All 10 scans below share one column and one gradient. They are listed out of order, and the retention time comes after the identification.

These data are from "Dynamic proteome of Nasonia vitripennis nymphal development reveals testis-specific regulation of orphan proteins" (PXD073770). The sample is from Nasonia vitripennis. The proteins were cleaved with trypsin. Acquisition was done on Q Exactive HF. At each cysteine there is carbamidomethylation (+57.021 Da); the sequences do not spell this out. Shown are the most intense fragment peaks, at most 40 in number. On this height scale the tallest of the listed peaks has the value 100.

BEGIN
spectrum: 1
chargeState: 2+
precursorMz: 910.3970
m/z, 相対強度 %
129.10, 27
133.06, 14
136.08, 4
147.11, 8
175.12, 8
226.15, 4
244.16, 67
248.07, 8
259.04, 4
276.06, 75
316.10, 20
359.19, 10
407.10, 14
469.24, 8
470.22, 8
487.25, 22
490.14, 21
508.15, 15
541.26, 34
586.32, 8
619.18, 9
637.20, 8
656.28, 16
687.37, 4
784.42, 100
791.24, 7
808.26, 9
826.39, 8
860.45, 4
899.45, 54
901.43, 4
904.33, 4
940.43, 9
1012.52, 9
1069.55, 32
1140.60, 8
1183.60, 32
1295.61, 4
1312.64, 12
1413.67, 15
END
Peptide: DCMTENGIDPTVQDPK (99%)
Ions assigned: 147.11 is y1 | 244.16 is y2 | 359.19 is y3 | 487.25 is y4 | 586.32 is y5 | 687.37 is y6 | 784.42 is y7 | 899.45 is y8 | 1012.52 is y9 | 1069.55 is y10 | 1183.60 is y11 | 1312.64 is y12 | 1413.67 is y13 | 276.06 is b2 | 407.10 is b3 | 508.15 is b4 | 637.20 is b5 | 808.26 is b7 | 129.10 is y1-H2O | 226.15 is y2-H2O | 469.24 is y4-H2O | 470.22 is y4-NH3 | 1295.61 is y12-NH3 | 490.14 is b4-H2O | 619.18 is b5-H2O | 791.24 is b7-NH3 | 248.07 is a2 | 541.26 is int(PTVQD)
Recorded at 47.1 min

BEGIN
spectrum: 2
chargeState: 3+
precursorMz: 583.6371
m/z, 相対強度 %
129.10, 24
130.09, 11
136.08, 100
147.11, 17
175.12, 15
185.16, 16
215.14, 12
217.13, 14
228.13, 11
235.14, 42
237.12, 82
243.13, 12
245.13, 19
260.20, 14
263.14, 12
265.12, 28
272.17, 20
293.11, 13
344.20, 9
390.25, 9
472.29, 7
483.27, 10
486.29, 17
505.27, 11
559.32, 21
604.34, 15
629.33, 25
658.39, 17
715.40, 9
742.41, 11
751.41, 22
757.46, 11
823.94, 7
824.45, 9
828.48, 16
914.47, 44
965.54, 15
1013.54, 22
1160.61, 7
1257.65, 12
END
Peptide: TYINPFVYFVDSKR (99%)
Ions assigned: 175.12 is y1 | 390.25 is y3 | 505.27 is y4 | 604.34 is y5 | 751.41 is y6 | 914.47 is y7 | 1013.54 is y8 | 1160.61 is y9 | 1257.65 is y10 | 629.33 is y10++ | 265.12 is b2 | 237.12 is a2 | 217.13 is int(PF-CO) | 228.13 is int(IN) | 245.13 is int(PF) | 344.20 is int(PFV) | 136.08 is imm(Y)
Likely co-fragmented peptide: VYEILYHLTQPEIK, 3+, precursor 582.65. Ions: 147.11 is y1 | 260.20 is y2 | 263.14 is b2 | 486.29 is y4 | 715.40 is y6 | 828.48 is y7 | 965.54 is y8
Recorded at 81.2 min

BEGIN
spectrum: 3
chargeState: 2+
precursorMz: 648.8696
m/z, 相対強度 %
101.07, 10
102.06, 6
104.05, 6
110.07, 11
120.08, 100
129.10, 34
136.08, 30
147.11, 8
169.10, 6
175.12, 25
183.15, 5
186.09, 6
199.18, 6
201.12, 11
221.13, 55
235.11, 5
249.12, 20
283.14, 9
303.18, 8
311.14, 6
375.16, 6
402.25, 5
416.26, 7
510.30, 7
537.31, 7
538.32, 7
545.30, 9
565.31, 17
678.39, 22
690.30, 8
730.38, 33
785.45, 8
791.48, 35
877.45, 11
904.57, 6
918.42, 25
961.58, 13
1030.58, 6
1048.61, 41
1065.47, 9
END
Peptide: TFSGILLYVQR (99%)
Ions assigned: 175.12 is y1 | 303.18 is y2 | 402.25 is y3 | 565.31 is y4 | 678.39 is y5 | 791.48 is y6 | 961.58 is y8 | 1048.61 is y9 | 249.12 is b2 | 375.16 is b4-H2O | 221.13 is a2 | 235.11 is int(FS) | 101.07 is imm(Q) | 120.08 is imm(F) | 136.08 is imm(Y)
Recorded at 79.7 min

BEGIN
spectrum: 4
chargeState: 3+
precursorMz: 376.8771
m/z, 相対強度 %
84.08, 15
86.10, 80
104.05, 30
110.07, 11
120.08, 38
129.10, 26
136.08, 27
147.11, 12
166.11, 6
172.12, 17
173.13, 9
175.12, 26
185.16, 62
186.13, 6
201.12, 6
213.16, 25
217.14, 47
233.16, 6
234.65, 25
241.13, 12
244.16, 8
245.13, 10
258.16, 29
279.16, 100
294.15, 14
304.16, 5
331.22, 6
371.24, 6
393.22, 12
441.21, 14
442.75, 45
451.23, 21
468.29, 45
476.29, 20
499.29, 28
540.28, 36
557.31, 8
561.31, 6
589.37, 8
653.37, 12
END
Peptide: MLVIDPERR (99%)
Ions assigned: 175.12 is y1 | 331.22 is y2 | 166.11 is y2++ | 557.31 is y4 | 279.16 is y4++ | 393.22 is y6++ | 442.75 is y7++ | 499.29 is y8++ | 245.13 is b2 | 540.28 is y4-NH3 | 217.14 is a2 | 185.16 is int(LV-CO) | 213.16 is int(LV) | 86.10 is imm(L/I) | 104.05 is imm(M)
Recorded at 39.5 min

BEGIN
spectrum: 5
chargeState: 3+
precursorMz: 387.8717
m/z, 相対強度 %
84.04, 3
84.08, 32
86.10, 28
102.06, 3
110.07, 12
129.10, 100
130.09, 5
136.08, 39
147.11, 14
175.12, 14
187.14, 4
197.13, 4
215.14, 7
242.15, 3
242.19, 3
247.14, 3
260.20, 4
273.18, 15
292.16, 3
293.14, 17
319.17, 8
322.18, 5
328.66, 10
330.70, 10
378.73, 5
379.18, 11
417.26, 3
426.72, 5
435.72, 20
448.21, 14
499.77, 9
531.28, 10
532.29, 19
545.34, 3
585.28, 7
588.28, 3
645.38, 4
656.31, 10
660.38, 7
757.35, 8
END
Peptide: YKLTAHEGSR (99%)
Ions assigned: 175.12 is y1 | 319.17 is y3 | 448.21 is y4 | 585.28 is y5 | 293.14 is y5++ | 656.31 is y6 | 328.66 is y6++ | 757.35 is y7 | 379.18 is y7++ | 435.72 is y8++ | 499.77 is y9++ | 292.16 is b2 | 426.72 is y8-H2O++ | 187.14 is int(LT-CO) | 197.13 is int(LT-H2O) | 215.14 is int(LT) | 242.19 is int(KL) | 84.04 is imm(E-H2O) | 84.08 is imm(K-NH3) | 86.10 is imm(L/I) | 102.06 is imm(E) | 110.07 is imm(H) | 136.08 is imm(Y)
Recorded at 11.8 min

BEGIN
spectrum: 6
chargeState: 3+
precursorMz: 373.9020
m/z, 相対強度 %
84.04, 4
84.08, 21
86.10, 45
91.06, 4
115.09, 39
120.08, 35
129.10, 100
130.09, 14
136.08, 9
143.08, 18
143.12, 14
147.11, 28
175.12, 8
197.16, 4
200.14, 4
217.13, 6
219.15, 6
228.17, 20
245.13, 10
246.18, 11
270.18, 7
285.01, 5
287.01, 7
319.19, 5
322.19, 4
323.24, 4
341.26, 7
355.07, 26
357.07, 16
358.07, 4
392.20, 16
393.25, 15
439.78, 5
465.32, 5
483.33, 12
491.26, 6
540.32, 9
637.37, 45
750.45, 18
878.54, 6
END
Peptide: AAVKIPFFVK (99%)
Ions assigned: 147.11 is y1 | 246.18 is y2 | 393.25 is y3 | 540.32 is y4 | 637.37 is y5 | 319.19 is y5++ | 750.45 is y6 | 878.54 is y7 | 439.78 is y7++ | 143.08 is b2 | 483.33 is b5 | 129.10 is y1-H2O | 130.09 is y1-NH3 | 228.17 is y2-H2O | 465.32 is b5-H2O | 115.09 is a2 | 217.13 is int(PF-CO) | 245.13 is int(PF) | 341.26 is int(VKI) | 392.20 is int(PFF) | 491.26 is int(PFFV) | 84.08 is imm(K-NH3) | 86.10 is imm(L/I) | 120.08 is imm(F)
Recorded at 63.5 min

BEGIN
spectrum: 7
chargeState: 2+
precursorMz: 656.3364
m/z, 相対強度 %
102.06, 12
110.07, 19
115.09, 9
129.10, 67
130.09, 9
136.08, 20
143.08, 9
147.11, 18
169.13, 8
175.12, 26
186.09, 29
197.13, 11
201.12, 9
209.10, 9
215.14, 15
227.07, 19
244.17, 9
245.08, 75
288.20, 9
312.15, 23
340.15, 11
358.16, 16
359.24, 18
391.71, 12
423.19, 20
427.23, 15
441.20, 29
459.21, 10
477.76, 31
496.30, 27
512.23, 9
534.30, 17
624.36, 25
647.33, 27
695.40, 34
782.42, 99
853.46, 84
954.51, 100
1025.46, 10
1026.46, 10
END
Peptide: EDITASAQHALR (99%)
Ions assigned: 175.12 is y1 | 288.20 is y2 | 359.24 is y3 | 496.30 is y4 | 624.36 is y5 | 695.40 is y6 | 782.42 is y7 | 391.71 is y7++ | 853.46 is y8 | 427.23 is y8++ | 954.51 is y9 | 477.76 is y9++ | 534.30 is y10++ | 245.08 is b2 | 358.16 is b3 | 459.21 is b4 | 227.07 is b2-H2O | 340.15 is b3-H2O | 441.20 is b4-H2O | 512.23 is b5-H2O | 102.06 is a1 | 647.33 is precursor-H2O++ | 197.13 is int(IT-H2O) | 209.10 is int(HA) | 215.14 is int(IT) | 110.07 is imm(H)
Recorded at 34.1 min

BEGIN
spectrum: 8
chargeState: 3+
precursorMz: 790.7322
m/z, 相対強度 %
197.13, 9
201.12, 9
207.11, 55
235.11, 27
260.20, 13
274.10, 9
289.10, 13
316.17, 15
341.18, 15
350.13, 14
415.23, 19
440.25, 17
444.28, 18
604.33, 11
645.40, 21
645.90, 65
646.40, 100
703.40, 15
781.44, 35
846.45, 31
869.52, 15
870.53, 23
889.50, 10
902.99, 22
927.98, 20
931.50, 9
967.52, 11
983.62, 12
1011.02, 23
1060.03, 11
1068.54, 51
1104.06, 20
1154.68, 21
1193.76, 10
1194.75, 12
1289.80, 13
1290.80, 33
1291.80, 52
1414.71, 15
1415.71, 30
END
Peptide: YADSEIIQRFEESVVNTELK (99%)
Ions assigned: 260.20 is y2 | 604.33 is y5 | 703.40 is y6 | 889.50 is y8 | 846.45 is y14++ | 902.99 is y15++ | 967.52 is y16++ | 1068.54 is y18++ | 1104.06 is y19++ | 235.11 is b2 | 350.13 is b3 | 1060.03 is y18-NH3++ | 207.11 is a2 | 274.10 is int(ADS)
Recorded at 83.1 min

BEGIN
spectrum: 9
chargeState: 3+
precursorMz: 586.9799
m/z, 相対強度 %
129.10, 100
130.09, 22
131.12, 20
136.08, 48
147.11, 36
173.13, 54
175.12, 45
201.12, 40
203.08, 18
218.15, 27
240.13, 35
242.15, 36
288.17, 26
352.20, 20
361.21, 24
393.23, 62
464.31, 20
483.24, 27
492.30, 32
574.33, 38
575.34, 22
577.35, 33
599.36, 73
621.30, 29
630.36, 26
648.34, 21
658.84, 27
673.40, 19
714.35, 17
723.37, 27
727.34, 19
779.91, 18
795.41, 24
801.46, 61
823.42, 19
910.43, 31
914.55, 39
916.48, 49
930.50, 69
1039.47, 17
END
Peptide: LSIEEGTIDTTPAQKR (99%)
Ions assigned: 175.12 is y1 | 599.36 is y5 | 801.46 is y7 | 916.48 is y8 | 658.84 is y12++ | 723.37 is y13++ | 779.91 is y14++ | 823.42 is y15++ | 201.12 is b2 | 714.35 is y13-H2O++ | 173.13 is a2
Likely co-fragmented peptide: RVHVTQEDFEMAVAK, 3+, precursor 587.29. Ions: 147.11 is y1 | 218.15 is y2 | 393.23 is b3 | 492.30 is b4 | 648.34 is y6 | 795.41 is y7 | 910.43 is y8 | 1039.47 is y9
Recorded at 40.9 min

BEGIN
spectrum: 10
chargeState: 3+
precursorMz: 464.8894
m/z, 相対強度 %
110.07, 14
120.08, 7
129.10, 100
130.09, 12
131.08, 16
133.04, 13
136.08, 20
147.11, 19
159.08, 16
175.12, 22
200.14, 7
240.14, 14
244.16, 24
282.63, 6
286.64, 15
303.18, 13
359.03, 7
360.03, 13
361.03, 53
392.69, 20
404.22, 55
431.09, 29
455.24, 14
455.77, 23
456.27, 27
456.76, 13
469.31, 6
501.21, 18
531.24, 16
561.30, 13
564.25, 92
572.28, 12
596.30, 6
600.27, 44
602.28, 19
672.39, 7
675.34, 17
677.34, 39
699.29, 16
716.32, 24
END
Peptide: SAKEDANICTQR (99%)
Ions assigned: 175.12 is y1 | 303.18 is y2 | 404.22 is y3 | 564.25 is y4 | 282.63 is y4++ | 677.34 is y5 | 159.08 is b2 | 531.24 is b5 | 602.28 is b6 | 716.32 is b7 | 699.29 is b7-NH3 | 131.08 is a2 | 133.04 is imm(C(cam))
Recorded at 13.0 min